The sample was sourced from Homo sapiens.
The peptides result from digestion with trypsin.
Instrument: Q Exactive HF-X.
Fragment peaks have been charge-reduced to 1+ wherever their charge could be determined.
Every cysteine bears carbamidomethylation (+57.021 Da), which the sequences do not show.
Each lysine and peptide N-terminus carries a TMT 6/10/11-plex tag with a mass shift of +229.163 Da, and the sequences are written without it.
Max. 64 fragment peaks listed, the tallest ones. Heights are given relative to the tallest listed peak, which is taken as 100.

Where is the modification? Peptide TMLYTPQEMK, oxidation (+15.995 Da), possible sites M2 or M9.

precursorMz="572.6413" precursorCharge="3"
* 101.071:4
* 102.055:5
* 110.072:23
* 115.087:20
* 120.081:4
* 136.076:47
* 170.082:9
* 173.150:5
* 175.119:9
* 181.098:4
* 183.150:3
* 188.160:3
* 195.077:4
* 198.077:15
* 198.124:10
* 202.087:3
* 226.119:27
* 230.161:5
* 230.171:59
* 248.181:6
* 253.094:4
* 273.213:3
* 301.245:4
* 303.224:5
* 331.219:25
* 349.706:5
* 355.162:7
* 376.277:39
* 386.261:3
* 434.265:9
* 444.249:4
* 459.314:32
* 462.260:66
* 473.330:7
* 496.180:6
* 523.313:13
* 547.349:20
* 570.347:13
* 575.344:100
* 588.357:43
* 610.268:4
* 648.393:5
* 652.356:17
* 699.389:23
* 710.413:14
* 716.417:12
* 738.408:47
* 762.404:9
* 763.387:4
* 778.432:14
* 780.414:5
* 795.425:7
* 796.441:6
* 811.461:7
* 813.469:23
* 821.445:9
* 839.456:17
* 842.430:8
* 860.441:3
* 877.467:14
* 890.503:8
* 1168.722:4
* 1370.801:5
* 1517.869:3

When tested against b2 at 462.260, b3 at 575.344 and b4 at 738.408, the placement at M9 holds and the placement at M2 does not. The site is M9, that is, TMLYTPQEM(+15.99)K.

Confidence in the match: 0.99
What each peak is: y1 +K 376.277 | y2 +M(+15.99) 523.313 | y3 +E 652.356 | y4 +Q 780.414 | y5 +P 877.467 | b1 +T 331.219 | b2 +M 462.260 | b3 +L 575.344 | b4 +Y 738.408 | b5 +T 839.456 | y2-CH4SO 459.314 | y3-CH4SO 588.357 | y4-CH4SO 716.417 | y4-H2O 762.404 | y4-NH3 763.387 | y5-CH4SO 813.469 | y5-NH3 860.441 | b2-H2O 444.249 | b5-H2O 821.445 | a1 303.224 | a2 434.265 | a3 547.349 | a4 710.413 | a5 811.461 | PQ-CO internal 198.124 | PQ internal 226.119 | PQE internal 355.162 | Q immonium 101.071 | E immonium 102.055 | Y immonium 136.076 | whole tag 230.171